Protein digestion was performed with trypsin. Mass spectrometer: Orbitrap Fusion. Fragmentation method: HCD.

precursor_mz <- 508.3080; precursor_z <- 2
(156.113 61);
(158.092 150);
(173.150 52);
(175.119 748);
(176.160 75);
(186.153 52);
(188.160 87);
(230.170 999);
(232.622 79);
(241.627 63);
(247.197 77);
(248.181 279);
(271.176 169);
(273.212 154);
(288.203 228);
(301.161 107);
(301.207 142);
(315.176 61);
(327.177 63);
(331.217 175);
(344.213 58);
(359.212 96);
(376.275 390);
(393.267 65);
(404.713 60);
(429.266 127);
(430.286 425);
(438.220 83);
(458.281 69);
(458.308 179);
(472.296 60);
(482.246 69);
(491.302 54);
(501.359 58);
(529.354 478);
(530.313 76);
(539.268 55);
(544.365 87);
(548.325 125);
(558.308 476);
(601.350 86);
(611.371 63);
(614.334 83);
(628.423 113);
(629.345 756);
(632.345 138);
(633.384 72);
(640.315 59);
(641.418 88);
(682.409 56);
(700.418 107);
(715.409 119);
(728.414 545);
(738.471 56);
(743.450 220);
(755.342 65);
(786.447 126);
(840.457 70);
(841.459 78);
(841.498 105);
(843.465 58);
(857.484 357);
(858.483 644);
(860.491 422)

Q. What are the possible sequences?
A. [+229.1629]-AQEAVLR - 98%

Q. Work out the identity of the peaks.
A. y1-NH3 (158.092), y1 (175.119), cleaved tag (230.170), y2-NH3 (271.176), a1 (273.212), y2 (288.203), b1 (301.207), b2 (429.266), y4 (458.308), a3 (530.313), b3 (558.308), a4 (601.350), b4 (629.345), a5 (700.418), y6 (715.409), b5 (728.414), b6 (841.498)

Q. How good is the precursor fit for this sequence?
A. The expected m/z is 508.3085, making the error -1.0 ppm.

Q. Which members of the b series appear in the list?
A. b1, b2, b3, b4, b5 and b6.